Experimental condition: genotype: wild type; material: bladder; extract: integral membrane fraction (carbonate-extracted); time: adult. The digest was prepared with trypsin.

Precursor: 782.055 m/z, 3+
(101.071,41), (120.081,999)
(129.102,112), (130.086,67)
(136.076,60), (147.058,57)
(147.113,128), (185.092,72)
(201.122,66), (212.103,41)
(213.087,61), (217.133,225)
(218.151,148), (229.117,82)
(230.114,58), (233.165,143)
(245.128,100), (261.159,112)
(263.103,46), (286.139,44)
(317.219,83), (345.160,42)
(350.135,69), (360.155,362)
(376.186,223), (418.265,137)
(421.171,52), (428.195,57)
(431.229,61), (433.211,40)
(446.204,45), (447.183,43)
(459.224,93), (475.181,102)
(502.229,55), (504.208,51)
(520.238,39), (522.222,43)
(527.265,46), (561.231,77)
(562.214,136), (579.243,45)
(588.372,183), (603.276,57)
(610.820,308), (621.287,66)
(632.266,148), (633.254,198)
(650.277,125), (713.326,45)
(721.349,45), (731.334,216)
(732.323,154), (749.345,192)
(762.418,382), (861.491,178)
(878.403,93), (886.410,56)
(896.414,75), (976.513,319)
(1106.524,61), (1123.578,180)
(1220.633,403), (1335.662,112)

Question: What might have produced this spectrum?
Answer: {"QTSFDAVFLDPFDVC[+71.0371]GLTVAK": "90%"}

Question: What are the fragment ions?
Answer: 147.113 = y1, 218.151 = y2, 317.219 = y3, 418.265 = y4, 588.372 = y6, 762.418 = y7, 861.491 = y8, 976.513 = y9, 1123.578 = y10, 1220.633 = y11, 610.820 = y11^2+, 1335.662 = y12, 230.114 = b2, 579.243 = b5, 650.277 = b6, 749.345 = b7, 896.414 = b8, 129.102 = y1-H2O, 130.086 = y1-NH3, 201.122 = y2-NH3, 212.103 = b2-H2O, 213.087 = b2-NH3, 446.204 = b4-H2O, 447.183 = b4-NH3, 561.231 = b5-H2O, 562.214 = b5-NH3, 632.266 = b6-H2O, 633.254 = b6-NH3, 731.334 = b7-H2O, 732.323 = b7-NH3, 878.403 = b8-H2O, 1106.524 = b10-H2O, 101.071 = a1, 721.349 = a7, 217.133 = int(PF-CO), 229.117 = int(LD), 233.165 = int(FL-CO), 245.128 = int(PF), 261.159 = int(FL), 263.103 = int(FD), 286.139 = int(DAV), 345.160 = int(C[+71.0371]GL), 350.135 = int(SFD), 360.155 = int(DPF), 376.186 = int(FLD), 421.171 = int(SFDA), 433.211 = int(FDAV), 459.224 = int(PFDV), 475.181 = int(DPFD), 120.081 = F immonium

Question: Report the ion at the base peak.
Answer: mz=120.081; ion=F immonium; description=the immonium ion of phenylalanine

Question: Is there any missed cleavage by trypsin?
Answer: Missed sites: 0.

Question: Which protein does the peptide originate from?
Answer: UDP-glucuronosyltransferase 1A7 (Ugt1a7, Q6ZQM8), residues 140 to 160.

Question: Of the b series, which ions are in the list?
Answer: b2, b5, b6, b7 and b8.